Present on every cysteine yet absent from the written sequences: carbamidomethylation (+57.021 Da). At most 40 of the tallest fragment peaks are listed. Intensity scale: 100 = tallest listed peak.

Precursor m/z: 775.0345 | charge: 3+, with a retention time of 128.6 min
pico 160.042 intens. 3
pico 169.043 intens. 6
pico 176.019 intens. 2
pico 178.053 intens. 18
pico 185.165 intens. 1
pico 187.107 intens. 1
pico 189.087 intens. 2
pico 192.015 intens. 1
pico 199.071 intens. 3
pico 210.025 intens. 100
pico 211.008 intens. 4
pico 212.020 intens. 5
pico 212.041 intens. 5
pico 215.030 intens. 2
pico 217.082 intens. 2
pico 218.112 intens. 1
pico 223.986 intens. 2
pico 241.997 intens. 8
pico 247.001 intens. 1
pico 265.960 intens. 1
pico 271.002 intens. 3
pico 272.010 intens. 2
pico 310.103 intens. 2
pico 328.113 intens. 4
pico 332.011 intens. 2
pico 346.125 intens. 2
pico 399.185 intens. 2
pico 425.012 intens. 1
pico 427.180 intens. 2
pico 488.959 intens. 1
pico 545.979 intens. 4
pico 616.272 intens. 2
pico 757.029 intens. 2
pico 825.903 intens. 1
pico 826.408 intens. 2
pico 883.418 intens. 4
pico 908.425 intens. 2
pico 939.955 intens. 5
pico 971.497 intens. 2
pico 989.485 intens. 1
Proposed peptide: ESEVIDWQDHILNKPDWAQ
Assignment confidence: 90%
Modified residues: none | Elemental formula: C104H151N27O34 | Calculated monoisotopic mass: 2322.0917 Da | Precursor error: -4.3 ppm | Share of listed intensity explained: 15% | Backbone bonds with an ion: 8 of 18 | Source protein: UPF0260 protein YcgN (ycgN, Q8XDL7) | Organism: Escherichia coli
Peak labels:
m/z 189.087: a2
m/z 199.071: b2-H2O
m/z 217.082: b2
m/z 218.112: y2
m/z 328.113: b3-H2O
m/z 346.125: b3
m/z 427.180: b4-H2O
m/z 616.272: y5
m/z 825.903: y13++
m/z 826.408: y13++ M+1
m/z 883.418: y14++
m/z 939.955: y15++
m/z 971.497: y8
m/z 989.485: y16++

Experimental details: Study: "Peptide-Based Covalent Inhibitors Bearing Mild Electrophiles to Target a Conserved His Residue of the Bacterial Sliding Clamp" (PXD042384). The specimen is from Escherichia coli. Proteins were cut into peptides with trypsin. Which instrument? Q Exactive.